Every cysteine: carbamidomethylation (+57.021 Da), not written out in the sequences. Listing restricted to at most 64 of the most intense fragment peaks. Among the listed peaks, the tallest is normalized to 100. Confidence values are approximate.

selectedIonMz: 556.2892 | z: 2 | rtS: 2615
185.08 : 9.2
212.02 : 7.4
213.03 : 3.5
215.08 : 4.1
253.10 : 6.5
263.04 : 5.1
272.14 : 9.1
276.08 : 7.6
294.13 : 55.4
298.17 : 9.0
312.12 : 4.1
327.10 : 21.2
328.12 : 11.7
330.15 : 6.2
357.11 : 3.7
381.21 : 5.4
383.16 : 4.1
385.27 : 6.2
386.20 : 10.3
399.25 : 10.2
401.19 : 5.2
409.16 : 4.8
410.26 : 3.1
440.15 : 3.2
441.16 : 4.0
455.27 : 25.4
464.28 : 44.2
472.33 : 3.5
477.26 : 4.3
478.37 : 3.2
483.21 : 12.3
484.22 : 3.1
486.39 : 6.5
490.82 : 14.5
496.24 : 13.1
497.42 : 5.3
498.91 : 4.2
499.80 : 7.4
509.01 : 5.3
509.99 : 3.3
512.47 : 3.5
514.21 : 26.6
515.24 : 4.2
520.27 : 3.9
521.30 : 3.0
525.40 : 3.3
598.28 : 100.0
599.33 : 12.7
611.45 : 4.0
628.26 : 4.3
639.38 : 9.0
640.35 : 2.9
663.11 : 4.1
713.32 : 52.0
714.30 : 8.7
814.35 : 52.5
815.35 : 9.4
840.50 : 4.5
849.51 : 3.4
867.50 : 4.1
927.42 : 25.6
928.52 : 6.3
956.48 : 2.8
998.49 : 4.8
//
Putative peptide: IALTDPDNPR
Certainty: 0.99
PTMs: none
Chemical formula: C47H78N14O17
Error: -2.8 ppm
Matched intensity: 67%
Source protein: 46 kDa surface antigen (p46, P0C0J7)
Position in protein: 57-66
Organism: Mesomycoplasma hyopneumoniae
Neutral mass: 1110.564 Da
Stretches of unproven order: P9-R10
Marked peaks:
185.08  b_2
272.14  y_2
298.17  b_3
357.11  y_6(2+)
381.21  b_4-H2O
386.20  y_3
399.25  b_4
455.27  y_8-H2O(2+)
464.28  y_8(2+)
483.21  y_4-H2O
490.82  y_9-H2O(2+)
496.24  b_5-H2O
497.42  b_5-H2O iso1
499.80  y_9(2+)
514.21  b_5
515.24  b_5 iso1
598.28  y_5
599.33  y_5 iso1
611.45  b_6
713.32  y_6
714.30  y_6 iso1
814.35  y_7
815.35  y_7 iso1
840.50  b_8
927.42  y_8
928.52  y_8 iso1
998.49  y_9

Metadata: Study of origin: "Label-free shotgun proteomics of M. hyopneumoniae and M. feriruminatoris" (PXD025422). Organisms in this study: Mesomycoplasma hyopneumoniae 232 and Mycoplasma feriruminatoris. The sample: strain: 232; material: cells; medium: Hayflick medium without glucose with 0.5% sodium pyruvate; time: 48 h growth. Digestion enzyme: trypsin. The spectra come from LTQ Orbitrap Velos, and fragmentation was by CID. Fragments were measured at unit resolution, so match them within 0.5 m/z.